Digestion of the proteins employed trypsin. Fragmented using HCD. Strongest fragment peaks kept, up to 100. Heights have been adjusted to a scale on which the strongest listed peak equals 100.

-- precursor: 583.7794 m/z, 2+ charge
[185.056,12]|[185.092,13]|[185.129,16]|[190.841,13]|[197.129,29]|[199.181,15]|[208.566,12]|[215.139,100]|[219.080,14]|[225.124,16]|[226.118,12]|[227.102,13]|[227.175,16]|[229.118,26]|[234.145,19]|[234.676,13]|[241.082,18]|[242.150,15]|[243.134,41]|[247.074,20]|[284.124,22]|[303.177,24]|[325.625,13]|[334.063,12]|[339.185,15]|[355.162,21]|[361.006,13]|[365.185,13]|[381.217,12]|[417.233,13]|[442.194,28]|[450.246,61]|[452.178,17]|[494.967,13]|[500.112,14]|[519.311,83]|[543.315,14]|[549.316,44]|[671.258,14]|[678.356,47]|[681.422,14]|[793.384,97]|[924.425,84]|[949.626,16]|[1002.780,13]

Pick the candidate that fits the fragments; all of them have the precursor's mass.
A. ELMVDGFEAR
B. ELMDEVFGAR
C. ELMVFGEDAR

B.

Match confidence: firm, 99%
Peaks accounted for: a2 (215.14), internal MD-CO (219.08), b2-H2O (225.12), internal EV (229.12), b2 (243.13), internal MD (247.07), y3 (303.18), y4 (450.25), y5 (549.32), y6 (678.36), y7 (793.38), y8 (924.43)